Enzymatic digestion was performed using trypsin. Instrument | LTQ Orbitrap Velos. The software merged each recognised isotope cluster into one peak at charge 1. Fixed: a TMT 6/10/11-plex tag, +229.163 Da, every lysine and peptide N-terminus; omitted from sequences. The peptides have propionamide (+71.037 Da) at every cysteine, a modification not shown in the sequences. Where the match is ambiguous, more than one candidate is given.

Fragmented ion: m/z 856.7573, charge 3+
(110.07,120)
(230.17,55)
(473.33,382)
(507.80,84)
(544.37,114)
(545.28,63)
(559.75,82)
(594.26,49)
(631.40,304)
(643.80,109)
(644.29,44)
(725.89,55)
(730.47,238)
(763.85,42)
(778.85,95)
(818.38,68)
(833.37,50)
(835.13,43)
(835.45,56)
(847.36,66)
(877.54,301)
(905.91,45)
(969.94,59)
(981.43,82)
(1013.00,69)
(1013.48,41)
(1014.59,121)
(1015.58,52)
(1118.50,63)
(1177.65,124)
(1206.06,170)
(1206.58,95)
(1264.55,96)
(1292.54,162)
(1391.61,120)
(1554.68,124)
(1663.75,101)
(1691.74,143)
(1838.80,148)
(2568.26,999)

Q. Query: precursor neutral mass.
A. Using (m/z − 1.00728) × 3, the mass is 2567.250 Da.

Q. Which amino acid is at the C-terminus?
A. K = lysine.

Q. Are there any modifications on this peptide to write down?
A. No reportable modification.

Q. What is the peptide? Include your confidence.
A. AEDSGEYHCVYHFVSAPK, 99%

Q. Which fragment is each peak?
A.
110.07,immonium H
230.17,tag ion
473.33,y(2)
507.80,y(7)++
544.37,y(3)
545.28,b(3)
559.75,b(8)++
631.40,y(4)
725.89,y(10)++
730.47,y(5)
818.38,b(6)
877.54,y(6)
981.43,b(7)
1014.59,y(7)
1118.50,b(8)
1177.65,y(8)
1264.55,a(9)
1292.54,b(9)
1391.61,b(10)
1554.68,b(11)
1663.75,a(12)
1691.74,b(12)
1838.80,b(13)
2568.26,precursor

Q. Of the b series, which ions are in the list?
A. b3, b6, b7, b8, b9, b10, b11, b12 and b13.

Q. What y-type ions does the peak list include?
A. y2, y3, y4, y5, y6, y7, y8 and y10.

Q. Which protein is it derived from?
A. Neuroplastin (Nptn, P97300), residues 209 to 226.